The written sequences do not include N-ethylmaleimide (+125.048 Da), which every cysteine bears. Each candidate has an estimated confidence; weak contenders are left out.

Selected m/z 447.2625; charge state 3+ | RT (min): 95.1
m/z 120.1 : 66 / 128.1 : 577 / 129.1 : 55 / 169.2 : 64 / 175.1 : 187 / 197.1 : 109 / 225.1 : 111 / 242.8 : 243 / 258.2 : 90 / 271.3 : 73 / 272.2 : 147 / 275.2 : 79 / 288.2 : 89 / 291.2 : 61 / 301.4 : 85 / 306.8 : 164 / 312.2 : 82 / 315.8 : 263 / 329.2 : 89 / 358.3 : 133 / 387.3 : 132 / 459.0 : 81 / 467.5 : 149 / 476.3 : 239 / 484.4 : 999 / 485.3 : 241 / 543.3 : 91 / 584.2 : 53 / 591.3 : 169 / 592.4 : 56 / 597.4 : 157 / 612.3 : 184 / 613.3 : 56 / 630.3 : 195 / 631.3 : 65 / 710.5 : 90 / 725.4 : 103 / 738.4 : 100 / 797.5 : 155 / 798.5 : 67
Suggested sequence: AWEQVLKPIQK
Confidence in the match: 75%
Peak labels:
275.2 → y(2)
387.3 → b(3)
597.4 → b(10)++

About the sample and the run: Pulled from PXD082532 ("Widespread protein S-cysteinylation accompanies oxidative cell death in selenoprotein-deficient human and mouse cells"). Species listed for the study: Homo sapiens and Mus musculus. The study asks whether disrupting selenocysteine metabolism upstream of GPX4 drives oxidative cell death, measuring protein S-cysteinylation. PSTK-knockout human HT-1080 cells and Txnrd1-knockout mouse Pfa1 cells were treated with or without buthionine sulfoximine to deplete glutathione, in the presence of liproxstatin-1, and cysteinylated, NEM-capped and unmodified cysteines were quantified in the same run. Experimental condition: extract: in-gel tryptic digest. Digestion: trypsin. The instrument in this experiment was Orbitrap Fusion Lumos; ions were fragmented by HCD. Fragment masses are of low resolution, good to about 0.5 m/z.